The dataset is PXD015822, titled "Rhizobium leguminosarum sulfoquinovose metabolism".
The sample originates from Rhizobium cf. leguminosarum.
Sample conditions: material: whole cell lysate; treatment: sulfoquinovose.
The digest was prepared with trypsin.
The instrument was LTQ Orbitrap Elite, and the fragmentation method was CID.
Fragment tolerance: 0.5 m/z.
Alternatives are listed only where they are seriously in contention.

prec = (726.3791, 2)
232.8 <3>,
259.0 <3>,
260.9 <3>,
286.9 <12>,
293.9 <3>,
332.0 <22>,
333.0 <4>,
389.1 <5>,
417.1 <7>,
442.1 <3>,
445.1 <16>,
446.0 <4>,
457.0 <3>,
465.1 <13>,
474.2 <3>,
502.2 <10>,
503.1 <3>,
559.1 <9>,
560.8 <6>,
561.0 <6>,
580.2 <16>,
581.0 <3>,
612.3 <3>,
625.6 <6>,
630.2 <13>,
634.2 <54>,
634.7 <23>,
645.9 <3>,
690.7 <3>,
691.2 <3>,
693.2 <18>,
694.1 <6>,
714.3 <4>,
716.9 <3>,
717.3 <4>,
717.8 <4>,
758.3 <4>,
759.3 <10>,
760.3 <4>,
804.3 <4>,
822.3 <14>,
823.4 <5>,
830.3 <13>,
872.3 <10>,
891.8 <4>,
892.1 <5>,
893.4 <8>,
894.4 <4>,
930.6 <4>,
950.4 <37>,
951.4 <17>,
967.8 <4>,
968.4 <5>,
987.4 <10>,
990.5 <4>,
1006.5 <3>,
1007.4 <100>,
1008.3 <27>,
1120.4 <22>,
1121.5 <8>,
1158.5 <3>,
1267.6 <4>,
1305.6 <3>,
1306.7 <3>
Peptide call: ALFIGGAELDGNFK
Posterior probability: 0.99
Chemical formula: C67H102N16O20; Precursor mass error: -1.4 ppm; Backbone bonds with an ion: 12 of 13; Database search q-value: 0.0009; Neutral mass: 1450.744 Da; Specificity: one end was not made by the enzyme
Explained peaks:
232.8 <3> = n/a,
259.0 <3> = n/a,
260.9 <3> = n/a,
286.9 <12> = n/a,
293.9 <3> = y2,
332.0 <22> = b3,
333.0 <4> = n/a,
389.1 <5> = n/a,
417.1 <7> = a4,
442.1 <3> = n/a,
445.1 <16> = b4,
446.0 <4> = b4 13C,
457.0 <3> = n/a,
465.1 <13> = y4,
474.2 <3> = a5,
502.2 <10> = b5,
503.1 <3> = b5 13C,
559.1 <9> = b6,
560.8 <6> = y11²⁺,
561.0 <6> = n/a,
580.2 <16> = y5,
581.0 <3> = y5 13C,
612.3 <3> = b7-H2O,
625.6 <6> = n/a,
630.2 <13> = b7,
634.2 <54> = y12²⁺,
634.7 <23> = n/a,
645.9 <3> = n/a,
690.7 <3> = y13²⁺,
691.2 <3> = n/a,
693.2 <18> = y6,
694.1 <6> = y6 13C,
714.3 <4> = n/a,
716.9 <3> = n/a,
717.3 <4> = precursor-H2O²⁺,
717.8 <4> = n/a,
758.3 <4> = n/a,
759.3 <10> = b8,
760.3 <4> = b8 13C,
804.3 <4> = y7-H2O,
822.3 <14> = y7,
823.4 <5> = y7 13C,
830.3 <13> = n/a,
872.3 <10> = b9,
891.8 <4> = n/a,
892.1 <5> = n/a,
893.4 <8> = y8,
894.4 <4> = y8 13C,
930.6 <4> = n/a,
950.4 <37> = y9,
951.4 <17> = y9 13C,
967.8 <4> = n/a,
968.4 <5> = n/a,
987.4 <10> = b10,
990.5 <4> = n/a,
1006.5 <3> = n/a,
1007.4 <100> = y10,
1008.3 <27> = y10 13C,
1120.4 <22> = y11,
1121.5 <8> = y11 13C,
1158.5 <3> = b12,
1267.6 <4> = y12,
1305.6 <3> = b13,
1306.7 <3> = b13 13C